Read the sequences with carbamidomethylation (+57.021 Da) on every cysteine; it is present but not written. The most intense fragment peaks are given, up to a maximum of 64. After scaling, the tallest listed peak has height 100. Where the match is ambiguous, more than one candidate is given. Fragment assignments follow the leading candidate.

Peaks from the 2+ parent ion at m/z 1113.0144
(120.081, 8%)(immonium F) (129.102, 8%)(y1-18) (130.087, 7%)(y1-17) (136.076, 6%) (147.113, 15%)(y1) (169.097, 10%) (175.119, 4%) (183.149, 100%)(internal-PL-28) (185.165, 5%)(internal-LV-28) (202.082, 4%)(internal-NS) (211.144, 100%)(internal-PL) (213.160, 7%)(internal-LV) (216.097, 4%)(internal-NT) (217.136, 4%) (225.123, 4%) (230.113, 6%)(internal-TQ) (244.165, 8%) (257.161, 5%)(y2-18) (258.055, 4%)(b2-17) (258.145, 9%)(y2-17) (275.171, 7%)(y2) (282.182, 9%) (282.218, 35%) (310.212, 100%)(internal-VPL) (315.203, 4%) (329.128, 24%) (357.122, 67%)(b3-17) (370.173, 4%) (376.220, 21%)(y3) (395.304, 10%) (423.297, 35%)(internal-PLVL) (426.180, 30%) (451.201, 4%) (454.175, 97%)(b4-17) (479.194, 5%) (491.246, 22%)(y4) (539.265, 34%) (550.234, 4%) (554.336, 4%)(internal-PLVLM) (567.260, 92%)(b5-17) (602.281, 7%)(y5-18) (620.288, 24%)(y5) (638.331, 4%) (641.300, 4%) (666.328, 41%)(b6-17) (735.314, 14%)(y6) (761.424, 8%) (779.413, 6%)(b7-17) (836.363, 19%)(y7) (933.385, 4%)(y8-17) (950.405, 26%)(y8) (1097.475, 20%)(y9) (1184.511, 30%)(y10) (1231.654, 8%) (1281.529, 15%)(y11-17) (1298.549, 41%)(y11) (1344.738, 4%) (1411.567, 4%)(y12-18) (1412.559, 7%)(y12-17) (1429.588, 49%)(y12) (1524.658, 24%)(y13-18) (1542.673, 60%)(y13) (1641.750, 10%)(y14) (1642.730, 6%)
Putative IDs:
#1 CNVPLVLMNSFNTDEDTQK	high
PTMs: only the fixed ones; Theoretical neutral mass: 2224.0140 Da; Mass error: +0.1 ppm; Matched intensity: 83%; Residues whose order the peaks leave open: C1-L5

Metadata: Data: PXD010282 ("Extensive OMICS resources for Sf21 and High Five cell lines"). Species listed for the study: Spodoptera frugiperda and Trichoplusia ni. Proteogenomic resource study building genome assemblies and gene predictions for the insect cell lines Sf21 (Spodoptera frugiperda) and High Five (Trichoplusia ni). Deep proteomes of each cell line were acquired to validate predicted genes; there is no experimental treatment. Conditions of this sample: strain: Sf21; material: cells; extract: tryptic peptides, high pH reversed-phase prefractionated; method: MaxQuant Andromeda peak list, HCD FTMS. The protease here was trypsin. Fragment m/z values are singly charged equivalents where a charge could be assigned, and as recorded otherwise.